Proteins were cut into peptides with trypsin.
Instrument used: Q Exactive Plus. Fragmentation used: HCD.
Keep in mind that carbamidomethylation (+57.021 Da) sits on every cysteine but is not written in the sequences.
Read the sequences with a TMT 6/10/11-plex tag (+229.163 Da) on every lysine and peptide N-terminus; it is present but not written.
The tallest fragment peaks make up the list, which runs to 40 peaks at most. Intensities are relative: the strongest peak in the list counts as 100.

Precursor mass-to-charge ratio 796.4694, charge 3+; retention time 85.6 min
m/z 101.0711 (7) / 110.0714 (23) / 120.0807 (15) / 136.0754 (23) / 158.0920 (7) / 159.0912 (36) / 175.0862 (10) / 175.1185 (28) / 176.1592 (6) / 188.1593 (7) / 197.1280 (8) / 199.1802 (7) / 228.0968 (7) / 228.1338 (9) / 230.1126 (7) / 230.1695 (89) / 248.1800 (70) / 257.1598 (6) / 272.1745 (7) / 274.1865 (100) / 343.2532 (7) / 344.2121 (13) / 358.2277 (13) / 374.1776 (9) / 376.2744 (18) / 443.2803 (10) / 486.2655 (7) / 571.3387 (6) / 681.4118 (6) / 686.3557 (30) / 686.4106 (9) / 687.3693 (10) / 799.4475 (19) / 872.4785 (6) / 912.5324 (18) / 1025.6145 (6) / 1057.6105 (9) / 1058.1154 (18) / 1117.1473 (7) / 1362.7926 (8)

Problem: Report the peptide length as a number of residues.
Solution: 17 residues long.

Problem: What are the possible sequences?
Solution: NVQDLLISYGVLKPDVR
Confidence in the match: 99%

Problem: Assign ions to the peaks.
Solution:
ion	m/z
imm(Q)	101.0711
imm(Y)	136.0754
y1-NH3	158.0920
y1	175.1185
int. VQ	228.1338
tag ion	230.1695
y2-NH3	257.1598
y2	274.1865
b1	344.2121
b2	443.2803
y4	486.2655
b3	571.3387
b5	799.4475
b6	912.5324
b7	1025.6145
b15²⁺	1057.6105
b15²⁺ iso1	1058.1154
y10	1362.7926